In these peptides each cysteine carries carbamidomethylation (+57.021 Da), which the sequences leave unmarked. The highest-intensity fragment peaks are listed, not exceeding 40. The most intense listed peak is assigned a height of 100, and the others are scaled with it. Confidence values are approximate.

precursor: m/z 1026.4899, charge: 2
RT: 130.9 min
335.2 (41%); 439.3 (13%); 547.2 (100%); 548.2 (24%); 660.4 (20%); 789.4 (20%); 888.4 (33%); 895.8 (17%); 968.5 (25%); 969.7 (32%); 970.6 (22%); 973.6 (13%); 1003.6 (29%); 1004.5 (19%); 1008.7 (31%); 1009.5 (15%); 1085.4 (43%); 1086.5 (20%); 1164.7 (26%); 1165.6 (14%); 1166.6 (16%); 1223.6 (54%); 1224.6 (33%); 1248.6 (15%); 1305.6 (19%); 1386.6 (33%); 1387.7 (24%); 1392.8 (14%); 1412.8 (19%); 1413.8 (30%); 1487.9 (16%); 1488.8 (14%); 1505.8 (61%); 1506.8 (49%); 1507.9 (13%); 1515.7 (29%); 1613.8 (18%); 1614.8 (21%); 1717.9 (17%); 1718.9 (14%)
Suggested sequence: LPLN(deam)GGLYGYDVEIPDCR, probability 95%
Modifications: deamidation on N4 | Precursor mass error: -0.9 ppm | Intensity explained: 68%
Peaks accounted for:
335.2: y2
439.3: b4
547.2: y4
548.2: y4 M+1
660.4: y5
789.4: y6
888.4: y7
1003.6: y8
1004.5: y8 M+1
1164.7: b11
1165.6: b11 M+1
1166.6: y9
1223.6: y10
1224.6: y10 M+1
1386.6: y11
1387.7: y11 M+1
1392.8: b13
1487.9: b14-H2O
1488.8: b14-H2O M+1
1505.8: b14
1506.8: b14 M+1
1613.8: y14
1614.8: y14 M+1
1717.9: b16
1718.9: b16 M+1

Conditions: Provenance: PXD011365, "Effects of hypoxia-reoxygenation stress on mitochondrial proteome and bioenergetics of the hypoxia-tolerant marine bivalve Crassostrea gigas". The sample originates from Magallana gigas. Sample conditions: material: gill mitochondria; extract: phosphoprotein-enriched mitochondrial proteins. The protein sample was treated with trypsin for digestion. For these spectra the fragmentation method was CID. Fragments were measured at unit resolution, so match them within 0.5 m/z.